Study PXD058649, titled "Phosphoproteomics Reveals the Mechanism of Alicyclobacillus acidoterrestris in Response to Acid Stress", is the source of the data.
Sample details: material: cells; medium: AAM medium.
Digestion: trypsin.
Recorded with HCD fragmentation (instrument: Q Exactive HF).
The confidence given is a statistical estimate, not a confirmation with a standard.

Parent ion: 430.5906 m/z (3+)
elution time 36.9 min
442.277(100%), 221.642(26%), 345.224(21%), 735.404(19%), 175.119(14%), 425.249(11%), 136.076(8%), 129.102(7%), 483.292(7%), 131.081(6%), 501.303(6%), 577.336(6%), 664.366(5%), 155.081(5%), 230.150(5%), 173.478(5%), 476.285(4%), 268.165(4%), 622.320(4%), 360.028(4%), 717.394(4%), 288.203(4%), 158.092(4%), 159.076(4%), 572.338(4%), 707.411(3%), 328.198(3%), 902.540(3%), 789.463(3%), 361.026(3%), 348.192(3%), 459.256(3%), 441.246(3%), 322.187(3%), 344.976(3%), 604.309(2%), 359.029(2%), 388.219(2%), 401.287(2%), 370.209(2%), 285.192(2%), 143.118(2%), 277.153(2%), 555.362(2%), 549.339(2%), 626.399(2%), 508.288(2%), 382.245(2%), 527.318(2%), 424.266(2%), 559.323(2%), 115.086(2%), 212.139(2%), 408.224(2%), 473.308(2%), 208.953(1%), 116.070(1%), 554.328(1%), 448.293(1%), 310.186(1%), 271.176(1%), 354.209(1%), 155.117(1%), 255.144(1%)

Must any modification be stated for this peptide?
No, nothing to report.

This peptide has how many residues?
12 amino acid residues.

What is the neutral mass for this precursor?
Take the m/z, subtract 1.00728, multiply what remains by 3, and you get 1288.750 Da.

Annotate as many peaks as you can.
175.12: y1 +R; 288.20: y2 +L; 345.22: y3 +G; 442.28: y4 +P; 221.64: y4++; 555.36: y5 +I; 626.40: y6 +A; 789.46: y7 +Y; 902.54: y8 +I; 159.08: b2 +SA; 388.22: b4 +TK; 501.30: b5 +I; 664.37: b6 +Y; 735.40: b7 +A; 158.09: y1-NH3; 271.18: y2-NH3; 328.20: y3-NH3; 424.27: y4-H2O; 425.25: y4-NH3; 370.21: b4-H2O; 483.29: b5-H2O; 717.39: b7-H2O; 131.08: a2; 473.31: a5; 707.41: a7; 155.08: internal PG; 212.14: internal TK-H2O; 230.15: internal TK; 268.17: internal IPG; 277.15: internal IY; 348.19: internal IYA; 476.29: internal KIYA; 136.08: imm. Y

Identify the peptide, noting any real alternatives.
- SATKIYAIPGLR, probability 0.99

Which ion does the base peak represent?
The signal at m/z 442.277 corresponds to y4, namely the last 4 residues (PGLR), charge 1+.